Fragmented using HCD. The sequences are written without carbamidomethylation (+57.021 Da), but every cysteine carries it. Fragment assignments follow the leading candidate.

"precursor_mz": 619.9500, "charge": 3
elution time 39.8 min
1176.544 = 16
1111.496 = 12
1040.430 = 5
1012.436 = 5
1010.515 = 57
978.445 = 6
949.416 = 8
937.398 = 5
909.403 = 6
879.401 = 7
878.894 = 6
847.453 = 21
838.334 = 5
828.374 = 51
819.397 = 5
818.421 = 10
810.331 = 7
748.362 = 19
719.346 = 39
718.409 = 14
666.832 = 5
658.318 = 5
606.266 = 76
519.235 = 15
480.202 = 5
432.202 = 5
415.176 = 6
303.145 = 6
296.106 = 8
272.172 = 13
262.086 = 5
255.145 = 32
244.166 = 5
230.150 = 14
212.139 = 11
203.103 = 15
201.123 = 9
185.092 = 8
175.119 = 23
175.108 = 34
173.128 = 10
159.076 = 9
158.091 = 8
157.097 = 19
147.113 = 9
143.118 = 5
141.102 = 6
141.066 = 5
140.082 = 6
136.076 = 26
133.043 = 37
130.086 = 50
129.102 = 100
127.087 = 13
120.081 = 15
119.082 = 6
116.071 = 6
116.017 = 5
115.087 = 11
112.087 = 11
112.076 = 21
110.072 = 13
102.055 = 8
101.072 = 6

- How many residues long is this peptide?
  15 residues in total.

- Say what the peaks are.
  {"606.27": "y5", "828.37": "y13(2+)", "719.35": "y6", "133.04": "imm C(cam)", "175.11": "a2", "255.15": "y2-NH3", "136.08": "imm Y", "175.12": "y1", "748.36": "y12(2+)", "1176.54": "y10", "203.10": "b2", "519.24": "y4", "272.17": "y2", "112.09": "imm R-NH3", "818.42": "y7", "173.13": "internal-IS-CO", "201.12": "internal-IS", "185.09": "b2-H2O", "158.09": "y1-NH3", "879.40": "y14(2+) isotope", "878.89": "y14(2+)", "978.45": "y8", "415.18": "y3-NH3", "432.20": "y3", "480.20": "internal-CYR", "666.83": "y11(2+)", "1040.43": "b8", "658.32": "y11-NH3(2+)", "262.09": "internal-TC", "1012.44": "a8"}

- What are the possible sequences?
  TTCYRPTCVISSCPR
P(correct): 0.99

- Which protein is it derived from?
  Keratin-associated protein 4-9 (KRTAP4-9, Q9BYQ8), residues 187 to 201; number of other genes with the same peptide: 1.

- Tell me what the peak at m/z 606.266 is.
  That peak, m/z 606.266, is y5: the last 5 residues (SSCPR), charge 1+.

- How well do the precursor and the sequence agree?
  The calculated value is m/z 619.9517, and the resulting error is -2.7 ppm.